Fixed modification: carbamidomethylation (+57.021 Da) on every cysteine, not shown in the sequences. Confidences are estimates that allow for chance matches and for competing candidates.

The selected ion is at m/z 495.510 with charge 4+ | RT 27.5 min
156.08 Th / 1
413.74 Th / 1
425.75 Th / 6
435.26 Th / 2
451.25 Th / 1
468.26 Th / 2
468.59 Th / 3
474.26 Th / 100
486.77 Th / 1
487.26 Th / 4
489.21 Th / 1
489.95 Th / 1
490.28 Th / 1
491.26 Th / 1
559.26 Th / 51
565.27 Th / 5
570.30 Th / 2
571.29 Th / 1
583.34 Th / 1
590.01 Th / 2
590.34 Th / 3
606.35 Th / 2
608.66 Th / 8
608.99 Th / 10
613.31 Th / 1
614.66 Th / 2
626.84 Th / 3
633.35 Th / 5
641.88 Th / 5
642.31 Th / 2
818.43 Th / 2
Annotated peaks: y1 at 156.08, y8 2+ at 425.75, y13 3+ at 474.26, b4 at 559.26, b9 2+ at 565.27, y5 at 583.34, b16 3+ at 608.66, b16 3+ M+1 at 608.99, b11 2+ at 642.31, b14-H2O 2+ at 818.43
Candidates, best first:
#1 WRTDVRGEEPGLTRVAH [probable, 90%]
PTMs: none
Calculated mass: 1978.0133 Da
Bond coverage: 5 of 16
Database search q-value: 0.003
From protein: Uncharacterized protein (CHLRE_07g352000v5, A0A2K3DLE7)
Taxon: Chlamydomonas reinhardtii
Neutral mass: 1978.011 Da
Specificity: one end was not made by the enzyme
Order not shown by the fragments: W1-D4, V5-E9, P10-G11, T13-A16

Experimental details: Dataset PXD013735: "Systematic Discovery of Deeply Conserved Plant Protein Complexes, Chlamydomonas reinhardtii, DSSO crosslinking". The biological material was derived from Chlamydomonas reinhardtii. Co-fractionation and crosslinking mass spectrometry to discover conserved protein complexes in Chlamydomonas reinhardtii. A native cell extract was separated by size exclusion chromatography. Each fraction was crosslinked with DSSO and digested with trypsin or chymotrypsin, and each digest was run twice. Native lysate fractionated on BioSep SEC-s-4000; fractions crosslinked with 0.5 mM DSSO for 1 h, ultrafiltered, reduced/alkylated, digested with trypsin or chymotrypsin, C18 desalted; Orbitrap Fusion Lumos, 135 min data-dependent MS2 (CID) and MS3 (HCD) crosslink method. Conditions of this sample: run type: fraction series; strain: UTEX 90; material: whole-cell native extract; treatment: DSSO crosslinking (0.5 mM, 1 hour); extract: size exclusion chromatography fraction of native extract; fraction: SEC fraction 13. The peptides result from digestion with chymotrypsin. Instrument and fragmentation method: Orbitrap Fusion Lumos, CID.